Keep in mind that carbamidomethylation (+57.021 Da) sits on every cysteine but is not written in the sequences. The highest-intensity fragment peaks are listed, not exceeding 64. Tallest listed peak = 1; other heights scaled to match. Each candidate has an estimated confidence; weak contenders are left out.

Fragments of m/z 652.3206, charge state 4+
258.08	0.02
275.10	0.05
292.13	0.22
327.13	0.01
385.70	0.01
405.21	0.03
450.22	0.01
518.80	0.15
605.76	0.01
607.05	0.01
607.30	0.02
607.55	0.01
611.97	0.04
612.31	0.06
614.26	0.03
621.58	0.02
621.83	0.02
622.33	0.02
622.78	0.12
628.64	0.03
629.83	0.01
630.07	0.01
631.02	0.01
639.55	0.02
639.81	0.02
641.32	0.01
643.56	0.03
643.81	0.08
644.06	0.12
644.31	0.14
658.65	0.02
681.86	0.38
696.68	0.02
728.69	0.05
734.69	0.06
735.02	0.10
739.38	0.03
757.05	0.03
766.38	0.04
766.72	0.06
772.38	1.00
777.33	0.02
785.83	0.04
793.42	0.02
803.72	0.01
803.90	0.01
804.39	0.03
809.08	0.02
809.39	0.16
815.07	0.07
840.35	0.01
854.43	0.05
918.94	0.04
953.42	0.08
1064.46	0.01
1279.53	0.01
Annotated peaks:
275.10,b2-NH3
292.13,b2
327.13,internal DPN
385.70,b6²⁺
405.21,b3
450.22,b7²⁺
518.80,y8²⁺
614.26,b10-NH3²⁺
622.78,b10²⁺
658.65,y16³⁺
681.86,y11²⁺
734.69,y18³⁺
735.02,y18³⁺+i
739.38,y12²⁺
772.38,y19³⁺
777.33,b13-NH3²⁺
785.83,b13²⁺
803.90,y13²⁺
804.39,y13²⁺+i
815.07,y20³⁺
854.43,y14²⁺
918.94,y15²⁺
Hits:
1. YQLS[+27.9949]IHETEDPNDNRYLLVMK - 0.85
Mods: formylation on S4
Formula: C114H176N30O38S
Mass error: +1.9 ppm
Matched intensity: 66%
Protein: Sodium/potassium-transporting ATPase subunit alpha-3 (Atp1a3, Q6PIC6)
Protein positions: 478-498
Species: Mus musculus
Observed mass: 2605.253 Da
Residues the ladder does not order: S4-I5, P11-D13, N14-K21

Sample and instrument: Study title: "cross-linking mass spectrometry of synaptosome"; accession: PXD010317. In terms of species, the sample is from Mus musculus. Recorded for this sample: run type: fraction series; strain: C57BL/6; material: cerebellum; extract: synaptosome fraction; treatment: DSSO cross-linking; fraction: SCX fraction 17. Proteolysis: trypsin. Tandem mass spectra were obtained on LTQ Orbitrap Elite by means of CID fragmentation.